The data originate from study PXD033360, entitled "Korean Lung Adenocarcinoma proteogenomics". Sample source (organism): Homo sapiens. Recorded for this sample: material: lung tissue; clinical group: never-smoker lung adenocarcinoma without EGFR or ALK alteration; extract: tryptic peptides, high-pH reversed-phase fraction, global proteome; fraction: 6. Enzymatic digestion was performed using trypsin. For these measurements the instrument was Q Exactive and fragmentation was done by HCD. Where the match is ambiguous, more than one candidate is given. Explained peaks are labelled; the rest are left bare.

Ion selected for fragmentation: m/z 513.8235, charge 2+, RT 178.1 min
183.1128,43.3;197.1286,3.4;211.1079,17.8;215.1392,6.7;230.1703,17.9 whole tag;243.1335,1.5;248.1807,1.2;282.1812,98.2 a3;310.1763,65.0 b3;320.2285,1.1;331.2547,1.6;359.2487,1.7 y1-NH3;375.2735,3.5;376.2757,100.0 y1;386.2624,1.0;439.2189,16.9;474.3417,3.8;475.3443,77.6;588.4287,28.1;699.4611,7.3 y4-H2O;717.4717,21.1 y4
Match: [+42.0106]-IGPIIDK[+229.1629]
Match probability: 70%
Other candidates: [+42.0106]-IGPLLDK[+229.1629], probability 10%
Leucine and isoleucine cannot be told apart here.
Measured neutral mass: 1025.632 Da